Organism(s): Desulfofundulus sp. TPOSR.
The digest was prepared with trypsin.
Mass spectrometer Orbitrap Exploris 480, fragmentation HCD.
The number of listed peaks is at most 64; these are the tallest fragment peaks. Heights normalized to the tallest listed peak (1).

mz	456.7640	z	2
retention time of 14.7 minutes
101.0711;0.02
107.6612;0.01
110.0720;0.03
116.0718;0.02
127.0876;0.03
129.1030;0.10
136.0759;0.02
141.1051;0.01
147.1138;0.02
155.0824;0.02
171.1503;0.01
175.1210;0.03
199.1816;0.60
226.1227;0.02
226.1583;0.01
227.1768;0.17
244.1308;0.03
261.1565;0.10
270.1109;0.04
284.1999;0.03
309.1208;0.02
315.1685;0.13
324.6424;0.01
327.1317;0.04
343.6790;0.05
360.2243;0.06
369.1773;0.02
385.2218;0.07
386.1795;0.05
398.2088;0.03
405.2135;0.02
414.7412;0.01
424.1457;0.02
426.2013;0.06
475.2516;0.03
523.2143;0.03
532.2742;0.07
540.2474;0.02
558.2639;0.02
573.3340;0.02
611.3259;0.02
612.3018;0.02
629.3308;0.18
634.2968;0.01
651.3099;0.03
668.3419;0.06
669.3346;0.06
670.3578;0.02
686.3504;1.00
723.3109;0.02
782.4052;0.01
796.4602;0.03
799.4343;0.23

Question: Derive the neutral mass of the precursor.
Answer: Computed: 911.513 Da. Method: (m/z − 1.00728) × 2.

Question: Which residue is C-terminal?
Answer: Lysine (K).

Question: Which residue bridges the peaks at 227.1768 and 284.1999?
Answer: The observed gap, 57.0231, agrees with the residue mass of glycine (G), 57.0215.

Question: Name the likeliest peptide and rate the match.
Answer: ILGPGDVNK
Probability: 0.99

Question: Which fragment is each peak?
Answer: 147.1138 -> y(1), 261.1565 -> y(2), 360.2243 -> y(3), 475.2516 -> y(4), 532.2742 -> y(5), 629.3308 -> y(6), 315.1685 -> y(6) 2+, 686.3504 -> y(7), 343.6790 -> y(7) 2+, 799.4343 -> y(8), 227.1768 -> b(2), 284.1999 -> b(3), 129.1030 -> y(1)-H2O, 244.1308 -> y(2)-NH3, 611.3259 -> y(6)-H2O, 612.3018 -> y(6)-NH3, 668.3419 -> y(7)-H2O, 782.4052 -> y(8)-NH3, 199.1816 -> a(2), 127.0876 -> int GP-CO, 155.0824 -> int GP, 270.1109 -> int PGD, 327.1317 -> int GPGD, 369.1773 -> int PGDV

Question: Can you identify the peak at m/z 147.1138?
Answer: The ion at m/z 147.1138 is y(1), corresponding to the last residue (K), charge 1+.